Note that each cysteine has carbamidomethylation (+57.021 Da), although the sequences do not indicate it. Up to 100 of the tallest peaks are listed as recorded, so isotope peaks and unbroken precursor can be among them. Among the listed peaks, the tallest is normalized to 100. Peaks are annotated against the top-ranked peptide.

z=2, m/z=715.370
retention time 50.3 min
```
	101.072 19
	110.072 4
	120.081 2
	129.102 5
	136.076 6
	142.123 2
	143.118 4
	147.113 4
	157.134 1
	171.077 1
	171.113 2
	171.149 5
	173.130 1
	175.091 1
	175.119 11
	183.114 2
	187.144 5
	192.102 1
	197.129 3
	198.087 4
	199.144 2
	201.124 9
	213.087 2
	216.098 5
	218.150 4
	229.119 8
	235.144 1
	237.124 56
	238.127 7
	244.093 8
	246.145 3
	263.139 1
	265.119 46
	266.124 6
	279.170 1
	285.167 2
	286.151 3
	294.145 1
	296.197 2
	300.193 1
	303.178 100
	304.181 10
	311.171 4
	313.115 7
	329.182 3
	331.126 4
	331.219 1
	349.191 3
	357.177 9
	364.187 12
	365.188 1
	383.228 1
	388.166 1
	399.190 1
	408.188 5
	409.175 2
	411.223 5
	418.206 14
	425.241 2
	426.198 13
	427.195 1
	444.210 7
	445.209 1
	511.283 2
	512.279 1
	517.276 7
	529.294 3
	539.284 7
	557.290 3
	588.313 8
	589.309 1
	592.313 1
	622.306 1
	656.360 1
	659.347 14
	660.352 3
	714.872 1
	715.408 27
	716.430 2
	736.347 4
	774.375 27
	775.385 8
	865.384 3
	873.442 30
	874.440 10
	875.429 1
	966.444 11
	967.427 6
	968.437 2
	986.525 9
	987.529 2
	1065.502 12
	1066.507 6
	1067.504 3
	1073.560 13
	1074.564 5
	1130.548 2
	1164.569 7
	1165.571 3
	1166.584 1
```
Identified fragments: 175.12 is y1; 303.18 is y2; 418.21 is y3; 517.28 is y4; 588.31 is y5; 659.35 is y6; 774.38 is y7; 873.44 is y8; 986.53 is y9; 1073.56 is y10; 229.12 is b2; 357.18 is b3; 444.21 is b4; 557.29 is b5; 656.36 is b6; 285.17 is y2-H2O; 286.15 is y2-NH3; 592.31 is y11-H2O++; 426.20 is b4-H2O; 539.28 is b5-H2O; 201.12 is a2; 329.18 is a3; 143.12 is int. AV-CO; 171.11 is int. AV; 198.09 is int. QS-H2O; 216.10 is int. QS; 244.09 is int. DQ; 300.19 is int. SLV; 313.12 is int. DQS-H2O; 331.13 is int. DQS; 101.07 is Imm-Q; 304.18 is y2 isotope; 445.21 is b4 isotope; 660.35 is y6 isotope; 775.39 is y7 isotope; 874.44 is y8 isotope; 987.53 is y9 isotope; 1074.56 is y10 isotope
Top candidate: LDQSLVDAAVDQR (near certain, 99%)
Modifications: none
Molecular formula: C59H100N18O23
Calculated mass: 1428.7209 Da
Intensity explained: 55%
Backbone bonds with an ion: 11 of 12
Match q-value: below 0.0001
From protein: ATP synthase subunit b (atpF, A1B617)
Position in protein: 197-209
Protein's organism: Paracoccus denitrificans
Precursor neutral mass: 1428.725 Da
Residues whose order the peaks leave open: L1-D2

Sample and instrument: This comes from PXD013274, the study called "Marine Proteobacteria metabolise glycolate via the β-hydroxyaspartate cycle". Sample: Paracoccus denitrificans PD1222. Enzyme used for proteolysis: trypsin. Instrument | Q Exactive.